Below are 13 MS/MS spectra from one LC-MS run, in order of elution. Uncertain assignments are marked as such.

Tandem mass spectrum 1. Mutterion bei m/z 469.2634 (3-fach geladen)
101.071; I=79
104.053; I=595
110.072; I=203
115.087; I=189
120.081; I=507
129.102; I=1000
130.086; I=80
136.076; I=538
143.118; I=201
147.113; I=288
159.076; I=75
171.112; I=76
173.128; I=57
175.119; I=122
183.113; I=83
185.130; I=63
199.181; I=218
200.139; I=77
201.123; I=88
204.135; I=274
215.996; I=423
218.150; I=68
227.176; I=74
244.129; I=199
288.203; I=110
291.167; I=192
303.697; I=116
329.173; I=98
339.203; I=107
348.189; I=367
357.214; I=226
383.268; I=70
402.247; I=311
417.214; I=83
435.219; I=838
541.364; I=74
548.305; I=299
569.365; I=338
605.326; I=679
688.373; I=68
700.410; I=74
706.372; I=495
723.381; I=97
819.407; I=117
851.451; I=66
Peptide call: DKLIVMTGLSGSGK [very strong]
Precursor neutral mass: 1404.768 Da
Order not shown by the fragments: D1-K2, I4-V5
Fragment assignments: 104.053 [immonium M]; 129.102 [y1-H2O]; 130.086 [y1-NH3]; 143.118 [GL-CO internal]; 147.113 [y1]; 159.076 [TG internal]; 171.112 [GL internal]; 173.128 [LS-CO internal]; 183.113 [LS-H2O internal]; 199.181 [LI-CO internal]; 201.123 [LS internal]; 204.135 [y2]; 227.176 [LI internal]; 244.129 [b2]; 291.167 [y3]; 339.203 [b3-H2O]; 348.189 [y4]; 357.214 [b3]; 417.214 [y5-H2O]; 435.219 [y5]; 548.305 [y6]; 569.365 [b5]; 605.326 [y7]; 700.410 [b6]; 706.372 [y8]; 819.407 [y9-H2O]

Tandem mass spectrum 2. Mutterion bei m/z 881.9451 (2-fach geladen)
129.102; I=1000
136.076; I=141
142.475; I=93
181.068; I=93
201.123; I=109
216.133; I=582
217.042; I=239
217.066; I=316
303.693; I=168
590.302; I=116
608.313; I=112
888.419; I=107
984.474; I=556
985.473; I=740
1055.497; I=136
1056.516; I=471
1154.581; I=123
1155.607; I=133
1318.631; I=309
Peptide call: KSTQATLKEM(ox)SGNHSK [weak]
Precursor neutral mass: 1761.876 Da
Fragment assignments: 129.102 [y1-H2O]; 216.133 [b2]; 1318.631 [y12]

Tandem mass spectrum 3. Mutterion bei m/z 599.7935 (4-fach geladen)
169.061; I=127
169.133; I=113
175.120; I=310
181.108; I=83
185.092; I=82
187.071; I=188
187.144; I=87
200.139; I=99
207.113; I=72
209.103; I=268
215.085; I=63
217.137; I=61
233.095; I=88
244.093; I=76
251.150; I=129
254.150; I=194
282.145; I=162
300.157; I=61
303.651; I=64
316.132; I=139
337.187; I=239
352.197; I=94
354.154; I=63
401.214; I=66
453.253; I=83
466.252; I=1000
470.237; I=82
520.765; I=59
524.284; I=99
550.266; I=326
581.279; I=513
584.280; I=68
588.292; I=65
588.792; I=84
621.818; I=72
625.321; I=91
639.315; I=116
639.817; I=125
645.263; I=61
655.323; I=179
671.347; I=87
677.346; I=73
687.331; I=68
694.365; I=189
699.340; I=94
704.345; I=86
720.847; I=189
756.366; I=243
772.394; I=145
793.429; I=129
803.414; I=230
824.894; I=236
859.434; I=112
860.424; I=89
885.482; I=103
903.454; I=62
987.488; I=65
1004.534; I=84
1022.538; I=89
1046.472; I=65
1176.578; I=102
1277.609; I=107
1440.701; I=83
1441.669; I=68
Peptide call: NIGNAVVGANEDGYHLTGVNPER [strong]
Precursor neutral mass: 2395.145 Da
Order not shown by the fragments: N1-A5, V6-D12, G13-Y14, G18-N20, P21-E22
Fragment assignments: 175.120 [y1]; 200.139 [a2]; 401.214 [y3]; 470.237 [b5]; 621.818 [y11(2+)]; 671.347 [y6]; 772.394 [y7]; 885.482 [y8]; 1004.534 [y9-H2O]; 1022.538 [y9]

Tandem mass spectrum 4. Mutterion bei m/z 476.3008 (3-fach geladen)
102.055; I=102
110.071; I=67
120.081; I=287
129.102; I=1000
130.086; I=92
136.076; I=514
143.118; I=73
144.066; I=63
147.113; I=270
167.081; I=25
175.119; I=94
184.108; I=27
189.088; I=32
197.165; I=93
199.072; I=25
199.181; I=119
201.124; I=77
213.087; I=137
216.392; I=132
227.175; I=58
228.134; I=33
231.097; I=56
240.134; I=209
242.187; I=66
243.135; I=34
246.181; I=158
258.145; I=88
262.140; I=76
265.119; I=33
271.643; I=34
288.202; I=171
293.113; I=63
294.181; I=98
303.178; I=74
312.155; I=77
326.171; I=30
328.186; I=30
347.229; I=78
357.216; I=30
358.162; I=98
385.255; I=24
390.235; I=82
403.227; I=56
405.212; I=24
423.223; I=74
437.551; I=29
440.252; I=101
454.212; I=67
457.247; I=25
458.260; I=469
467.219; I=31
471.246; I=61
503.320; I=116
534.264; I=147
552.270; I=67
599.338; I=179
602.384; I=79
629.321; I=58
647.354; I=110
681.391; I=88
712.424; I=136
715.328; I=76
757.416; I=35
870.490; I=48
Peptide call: KLLLEDLVLKDK [strong]
Precursor neutral mass: 1425.881 Da
Order not shown by the fragments: K1-L2, L3-D6
Fragment assignments: 102.055 [immonium E]; 129.102 [y1-H2O]; 130.086 [y1-NH3]; 147.113 [y1]; 242.187 [b2]; 262.140 [y2]; 390.235 [y3]; 503.320 [y4]; 602.384 [y5]; 712.424 [b6]

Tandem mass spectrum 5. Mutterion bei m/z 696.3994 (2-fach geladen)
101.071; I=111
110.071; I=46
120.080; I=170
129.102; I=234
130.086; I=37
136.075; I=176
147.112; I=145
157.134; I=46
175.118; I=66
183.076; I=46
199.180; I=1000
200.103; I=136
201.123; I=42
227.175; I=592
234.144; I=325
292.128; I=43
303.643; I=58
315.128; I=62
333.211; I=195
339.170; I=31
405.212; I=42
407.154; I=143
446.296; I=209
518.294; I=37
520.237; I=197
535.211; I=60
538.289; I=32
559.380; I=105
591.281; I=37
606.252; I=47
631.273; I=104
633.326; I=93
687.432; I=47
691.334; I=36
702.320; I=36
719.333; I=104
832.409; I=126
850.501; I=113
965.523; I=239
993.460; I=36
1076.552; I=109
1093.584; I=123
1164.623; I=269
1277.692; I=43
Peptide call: YLLLGDDRIVSK [strong]
Precursor neutral mass: 1390.784 Da
Order not shown by the fragments: Y1-R8
Fragment assignments: 129.102 [y1-H2O]; 130.086 [y1-NH3]; 136.075 [immonium Y]; 147.112 [y1]; 234.144 [y2]; 333.211 [y3]; 446.296 [y4]

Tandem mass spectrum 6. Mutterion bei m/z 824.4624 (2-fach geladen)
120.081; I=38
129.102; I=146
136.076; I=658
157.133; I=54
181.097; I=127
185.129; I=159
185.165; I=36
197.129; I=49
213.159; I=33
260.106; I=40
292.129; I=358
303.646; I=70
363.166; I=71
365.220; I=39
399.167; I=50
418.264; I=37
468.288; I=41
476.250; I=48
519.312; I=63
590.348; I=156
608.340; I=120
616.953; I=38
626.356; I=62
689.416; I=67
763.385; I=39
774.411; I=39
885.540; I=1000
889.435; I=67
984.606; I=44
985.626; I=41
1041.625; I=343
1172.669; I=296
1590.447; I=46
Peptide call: LAYQMGVPVVATSALK [very strong]
Precursor neutral mass: 1646.910 Da
Order not shown by the fragments: L1-A2, Y3-Q4, P8-V9, S13-K16
Fragment assignments: 129.102 [y1-H2O]; 136.076 [immonium Y]; 157.133 [a2]; 185.129 [b2]; 197.129 [VP internal]; 260.106 [QM internal]; 292.129 [YQ internal]; 363.166 [AYQ internal]; 418.264 [y4]; 476.250 [b4]; 519.312 [y5]; 590.348 [y6]; 689.416 [y7]; 763.385 [b7]; 885.540 [y9]; 984.606 [y10]; 1041.625 [y11]; 1172.669 [y12]

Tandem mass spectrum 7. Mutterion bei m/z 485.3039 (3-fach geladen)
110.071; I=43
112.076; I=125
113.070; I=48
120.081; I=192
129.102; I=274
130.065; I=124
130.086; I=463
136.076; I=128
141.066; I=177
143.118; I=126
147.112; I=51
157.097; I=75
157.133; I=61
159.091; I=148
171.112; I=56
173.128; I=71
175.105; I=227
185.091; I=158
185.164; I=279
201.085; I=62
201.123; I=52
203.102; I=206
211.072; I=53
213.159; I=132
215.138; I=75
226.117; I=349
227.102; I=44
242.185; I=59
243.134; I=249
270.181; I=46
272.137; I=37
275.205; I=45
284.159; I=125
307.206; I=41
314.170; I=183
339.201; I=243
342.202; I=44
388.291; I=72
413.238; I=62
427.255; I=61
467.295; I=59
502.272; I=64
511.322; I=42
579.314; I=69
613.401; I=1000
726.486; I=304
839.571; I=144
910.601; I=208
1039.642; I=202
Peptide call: TTVLEAILPQLKK [very strong]
Precursor neutral mass: 1452.890 Da
Order not shown by the fragments: V3-L4, P9-Q10
Fragment assignments: 129.102 [y1-H2O]; 130.086 [y1-NH3]; 147.112 [y1]; 173.128 [TV-CO internal]; 175.105 [a2]; 185.091 [b2-H2O]; 185.164 [VL-CO internal]; 201.085 [EA internal]; 201.123 [TV internal]; 203.102 [b2]; 213.159 [VL internal]; 215.138 [LE-CO internal]; 226.117 [PQ internal]; 242.185 [LK internal]; 243.134 [LE internal]; 275.205 [y2]; 284.159 [b3-H2O]; 307.206 [y5(2+)]; 314.170 [LEA internal]; 339.201 [LPQ internal]; 342.202 [VLE internal]; 388.291 [y3]; 413.238 [VLEA internal]; 427.255 [LEAI internal]; 467.295 [PQLK internal]; 511.322 [y9-H2O(2+)]; 613.401 [y5]; 726.486 [y6]; 839.571 [y7]; 910.601 [y8]; 1039.642 [y9]

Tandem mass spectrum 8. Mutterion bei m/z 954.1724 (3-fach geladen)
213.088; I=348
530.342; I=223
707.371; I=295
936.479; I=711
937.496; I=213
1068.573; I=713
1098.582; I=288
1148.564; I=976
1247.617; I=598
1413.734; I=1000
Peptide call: RFIIYENPDVLSPAFGTNTLTHNIK [weak]
Precursor neutral mass: 2859.495 Da
Fragment assignments: 530.342 [b4]; 707.371 [y13(2+)]; 936.479 [b7]; 1098.582 [y10]; 1148.564 [b9]; 1413.734 [y13]

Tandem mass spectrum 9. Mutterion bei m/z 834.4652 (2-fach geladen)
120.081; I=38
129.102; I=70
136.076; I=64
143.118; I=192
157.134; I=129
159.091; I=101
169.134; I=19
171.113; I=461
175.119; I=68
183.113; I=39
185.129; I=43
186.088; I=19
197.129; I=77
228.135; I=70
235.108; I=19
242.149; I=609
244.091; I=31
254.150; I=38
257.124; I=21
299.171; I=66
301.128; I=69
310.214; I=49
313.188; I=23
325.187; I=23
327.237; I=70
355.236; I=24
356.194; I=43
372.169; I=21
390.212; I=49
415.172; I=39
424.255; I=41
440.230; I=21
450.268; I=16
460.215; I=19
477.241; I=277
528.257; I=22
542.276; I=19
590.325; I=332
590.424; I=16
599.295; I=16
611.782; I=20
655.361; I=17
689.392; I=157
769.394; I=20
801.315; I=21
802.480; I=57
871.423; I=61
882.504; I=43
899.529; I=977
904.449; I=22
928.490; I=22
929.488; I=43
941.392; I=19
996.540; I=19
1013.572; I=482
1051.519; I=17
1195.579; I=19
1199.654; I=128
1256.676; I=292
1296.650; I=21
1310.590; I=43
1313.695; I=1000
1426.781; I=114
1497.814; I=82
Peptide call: AVAIGGWNPLVISSQR [very strong]
Precursor neutral mass: 1666.916 Da
Order not shown by the fragments: A1-V2, S14-Q15
Fragment assignments: 143.118 [a2]; 157.134 [AI-CO internal]; 159.091 [immonium W]; 171.113 [b2]; 175.119 [y1]; 185.129 [AI internal]; 228.135 [IGG internal]; 242.149 [b3]; 299.171 [AIGG internal]; 301.128 [WN internal]; 310.214 [PLV internal]; 325.187 [NPL internal]; 327.237 [a4]; 355.236 [b4]; 390.212 [y3]; 415.172 [GGWN internal]; 424.255 [NPLV internal]; 450.268 [y8(2+)]; 460.215 [y4-NH3]; 477.241 [y4]; 590.325 [y5]; 655.361 [b7]; 689.392 [y6]; 769.394 [b8]; 802.480 [y7]; 882.504 [y8-NH3]; 899.529 [y8]; 996.540 [y9-NH3]; 1013.572 [y9]; 1199.654 [y10]; 1256.676 [y11]; 1313.695 [y12]; 1426.781 [y13]; 1497.814 [y14]

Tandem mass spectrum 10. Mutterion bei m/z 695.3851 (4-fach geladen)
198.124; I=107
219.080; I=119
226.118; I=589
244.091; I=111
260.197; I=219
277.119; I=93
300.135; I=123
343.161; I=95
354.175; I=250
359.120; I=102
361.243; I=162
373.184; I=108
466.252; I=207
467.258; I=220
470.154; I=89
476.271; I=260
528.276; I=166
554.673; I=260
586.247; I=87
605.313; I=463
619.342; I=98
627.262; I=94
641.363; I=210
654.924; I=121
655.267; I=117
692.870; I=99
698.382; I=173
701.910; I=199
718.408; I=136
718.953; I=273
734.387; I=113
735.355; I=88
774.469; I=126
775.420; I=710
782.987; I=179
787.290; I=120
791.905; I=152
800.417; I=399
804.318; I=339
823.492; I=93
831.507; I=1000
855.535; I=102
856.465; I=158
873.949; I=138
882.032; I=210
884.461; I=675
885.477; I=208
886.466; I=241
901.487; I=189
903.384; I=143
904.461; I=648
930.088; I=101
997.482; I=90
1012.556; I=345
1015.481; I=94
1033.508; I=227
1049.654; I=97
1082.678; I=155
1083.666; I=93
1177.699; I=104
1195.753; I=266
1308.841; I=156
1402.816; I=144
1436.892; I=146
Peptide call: MSVQDNEVLTPQQIINIRPVTAAIK [very strong]
Precursor neutral mass: 2777.511 Da
Order not shown by the fragments: M1-S2, V3-E7, N16-I17, R18-A23, I24-K25
Fragment assignments: 219.080 [b2]; 260.197 [y2]; 300.135 [b3-H2O]; 343.161 [VQD internal]; 354.175 [PQQ internal]; 359.120 [DNE internal]; 467.258 [PQQI internal]; 554.673 [y15(3+)]; 654.924 [y12(2+)]; 718.953 [y13(2+)]; 774.469 [y14-NH3(2+)]; 782.987 [y14(2+)]; 787.290 [b7-NH3]; 804.318 [b7]; 831.507 [y15(2+)]; 855.535 [y8]; 882.032 [y16(2+)]; 903.384 [b8]; 1082.678 [y10]; 1195.753 [y11]; 1308.841 [y12]; 1436.892 [y13]
Another precursor seems to contribute: LREELGWKPQFTNFEEGLEDTIK (4+, m/z 695.61): 361.243 [y3]; 476.271 [y4]; 528.276 [b4]; 605.313 [y5]; 641.363 [b5]; 698.382 [b6]; 775.420 [y7]; 884.461 [b7]; 904.461 [y8]; 1012.556 [b8]; 1033.508 [y9]

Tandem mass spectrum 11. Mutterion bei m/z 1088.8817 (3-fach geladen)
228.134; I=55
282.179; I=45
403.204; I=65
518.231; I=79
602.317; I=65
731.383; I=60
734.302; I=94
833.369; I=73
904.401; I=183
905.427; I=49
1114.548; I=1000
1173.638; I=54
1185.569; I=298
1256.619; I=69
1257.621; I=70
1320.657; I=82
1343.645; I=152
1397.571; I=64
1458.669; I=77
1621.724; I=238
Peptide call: TVSKDTVITDIM(ox)PLIYDSAAPIAVTDDNNR [strong]
Precursor neutral mass: 3263.623 Da
Order not shown by the fragments: T1-V7, I8-I11, P13-I15, P21-I22, T25-D26, N28-R30
Fragment assignments: 282.179 [API internal]; 403.204 [y3]; 518.231 [y4]; 602.317 [PLIYD internal]; 731.383 [b7]; 734.302 [y6]; 833.369 [y7]; 904.401 [y8]; 1114.548 [y10]; 1173.638 [b11]; 1185.569 [y11]; 1256.619 [y12]; 1257.621 [y12 13C]; 1320.657 [b12]; 1343.645 [y13]; 1458.669 [y14]; 1621.724 [y15]

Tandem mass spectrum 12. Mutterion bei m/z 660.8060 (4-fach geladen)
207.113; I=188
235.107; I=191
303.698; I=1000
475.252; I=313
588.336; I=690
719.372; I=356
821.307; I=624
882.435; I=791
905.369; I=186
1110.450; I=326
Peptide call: YGEEPNMFAALAYDSVYMIADAAK [strong]
Precursor neutral mass: 2639.195 Da
Order not shown by the fragments: Y1-M7, F8-A10, L11-V16, A20-K24
Fragment assignments: 207.113 [AY-CO internal]; 235.107 [AY internal]; 475.252 [y5]; 588.336 [y6]; 719.372 [y7]; 821.307 [b7]; 882.435 [y8]; 1110.450 [b10]

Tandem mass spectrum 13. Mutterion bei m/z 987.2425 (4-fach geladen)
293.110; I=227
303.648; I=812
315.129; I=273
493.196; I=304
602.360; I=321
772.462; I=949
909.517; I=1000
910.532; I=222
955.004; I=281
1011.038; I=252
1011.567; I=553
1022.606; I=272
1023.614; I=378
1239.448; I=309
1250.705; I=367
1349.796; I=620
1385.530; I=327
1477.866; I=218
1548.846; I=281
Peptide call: YEEAMQELDEFIDQALLNNMAQVDIIHGIGTGVIR [strong]
Precursor neutral mass: 3944.941 Da
Order not shown by the fragments: Y1-E2, E3-A4, M5-F11, I12-L16, L17-M20, D24-I25, G28-I29, G30-R35
Fragment assignments: 293.110 [b2]; 315.129 [DQA internal]; 493.196 [b4]; 602.360 [y6]; 772.462 [y8]; 909.517 [y9]; 1011.038 [y19(2+)]; 1022.606 [y10]; 1250.705 [y12]; 1349.796 [y13]; 1385.530 [b11]; 1477.866 [y14]; 1548.846 [y15]

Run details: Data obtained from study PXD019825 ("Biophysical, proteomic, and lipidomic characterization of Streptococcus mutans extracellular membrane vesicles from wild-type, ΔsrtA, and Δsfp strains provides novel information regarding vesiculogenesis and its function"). The sample was obtained from Streptococcus mutans serotype C. Experimental condition: material: cytoplasmic membrane; medium: Terleckyj defined medium; genotype: srtA deletion. Cleaved with trypsin. For these measurements the instrument was Q Exactive HF.